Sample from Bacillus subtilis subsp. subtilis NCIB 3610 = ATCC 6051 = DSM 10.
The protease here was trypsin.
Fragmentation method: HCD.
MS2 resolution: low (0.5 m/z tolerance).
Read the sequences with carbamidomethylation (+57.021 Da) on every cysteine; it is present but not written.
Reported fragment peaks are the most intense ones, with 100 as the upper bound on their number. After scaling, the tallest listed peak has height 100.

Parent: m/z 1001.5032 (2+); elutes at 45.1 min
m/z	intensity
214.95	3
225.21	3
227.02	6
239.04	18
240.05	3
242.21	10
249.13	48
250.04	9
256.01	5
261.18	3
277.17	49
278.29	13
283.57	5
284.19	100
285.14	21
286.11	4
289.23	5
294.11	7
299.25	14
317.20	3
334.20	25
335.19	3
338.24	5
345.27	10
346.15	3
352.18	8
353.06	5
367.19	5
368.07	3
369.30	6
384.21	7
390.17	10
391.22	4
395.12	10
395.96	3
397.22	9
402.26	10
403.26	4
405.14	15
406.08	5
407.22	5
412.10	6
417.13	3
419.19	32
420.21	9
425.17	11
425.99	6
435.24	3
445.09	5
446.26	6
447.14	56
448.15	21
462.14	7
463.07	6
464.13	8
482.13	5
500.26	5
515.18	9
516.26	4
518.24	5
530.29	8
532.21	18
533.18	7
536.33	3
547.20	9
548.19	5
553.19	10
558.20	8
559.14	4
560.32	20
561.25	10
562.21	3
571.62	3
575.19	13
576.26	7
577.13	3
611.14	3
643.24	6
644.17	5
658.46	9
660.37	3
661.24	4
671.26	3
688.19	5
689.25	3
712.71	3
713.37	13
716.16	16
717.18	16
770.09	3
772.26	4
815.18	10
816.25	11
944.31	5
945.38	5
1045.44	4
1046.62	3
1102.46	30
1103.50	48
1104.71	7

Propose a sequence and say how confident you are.
GIIYLQPDGTEVYQSYR
Estimated confidence: 99%

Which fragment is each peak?
284.19 [b3] | 447.14 [b4] | 419.19 [a4] | 1102.46 [y9] | 448.15 [b4 iso1] | 560.32 [b5] | 532.21 [a5] | 716.16 [y5] | 425.17 [y3] | 553.19 [y4] | 944.31 [y7] | 338.24 [y2] | 1045.44 [y8] | 1046.62 [y8 iso1] | 660.37 [a6] | 671.26 [b6-NH3]

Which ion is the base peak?
The peak at m/z 284.19 is assigned to b3, which represents the first 3 residues (GII), charge 1+.

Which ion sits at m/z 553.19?
m/z: 553.19 | Ion: y4 | Description: the last 4 residues (QSYR), charge 1+